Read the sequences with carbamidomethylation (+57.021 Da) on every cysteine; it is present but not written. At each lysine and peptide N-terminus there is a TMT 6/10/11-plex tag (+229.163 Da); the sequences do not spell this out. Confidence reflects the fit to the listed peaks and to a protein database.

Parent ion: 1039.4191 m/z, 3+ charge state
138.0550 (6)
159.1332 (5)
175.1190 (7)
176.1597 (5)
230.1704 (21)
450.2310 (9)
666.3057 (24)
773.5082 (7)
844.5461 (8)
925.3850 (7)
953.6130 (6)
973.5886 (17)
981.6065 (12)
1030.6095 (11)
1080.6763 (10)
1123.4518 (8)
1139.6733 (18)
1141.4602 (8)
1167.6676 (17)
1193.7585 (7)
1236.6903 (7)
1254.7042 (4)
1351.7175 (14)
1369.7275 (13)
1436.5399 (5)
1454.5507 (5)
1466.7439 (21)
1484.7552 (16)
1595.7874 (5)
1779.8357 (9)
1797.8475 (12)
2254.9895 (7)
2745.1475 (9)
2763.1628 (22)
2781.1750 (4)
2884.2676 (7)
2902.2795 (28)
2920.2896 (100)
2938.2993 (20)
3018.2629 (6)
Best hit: WKAEGHS[Phospho]DDES[Phospho]DSEGSDSESTSR
P(correct): 0.35
Not ruled out: WKAEGHS[Phospho]DDESDS[Phospho]EGSDSESTSR, 0.35; WKAEGHSDDES[Phospho]DS[Phospho]EGSDSESTSR, 0.25
The fragments leave the site open.
Protein: Serine/threonine-protein kinase 26 (STK26, Q9P289) | Neutral mass: 3115.235 Da
Interpreted peaks for the first candidate:
* 175.1190 = y1
* 450.2310 = y4
* 666.3057 = y6
* 925.3850 = y9
* 1141.4602 = y11
* 773.5082 = b2
* 844.5461 = b3
* 973.5886 = b4
* 1030.6095 = b5
* 1167.6676 = b6
* 1123.4518 = y11-18
* 1454.5507 = y14-98
* 1236.6903 = b7-98
* 1351.7175 = b8-98
* 1466.7439 = b9-98
* 1595.7874 = b10-98
* 1139.6733 = a6
* 230.1704 = cleaved tag

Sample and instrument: Sample organism: Homo sapiens. Recorded for this sample: strain: SPC2 induced pluripotent stem cell line; material: iPSC-derived alveolar epithelial type 2 cells; time: day 113 of differentiation; medium: CK+DCI medium, 3D Matrigel alveolospheres. Proteins were proteolysed with trypsin. Tandem mass spectra were obtained on Q Exactive HF-X. Note that fragments of known charge are reported as if singly charged.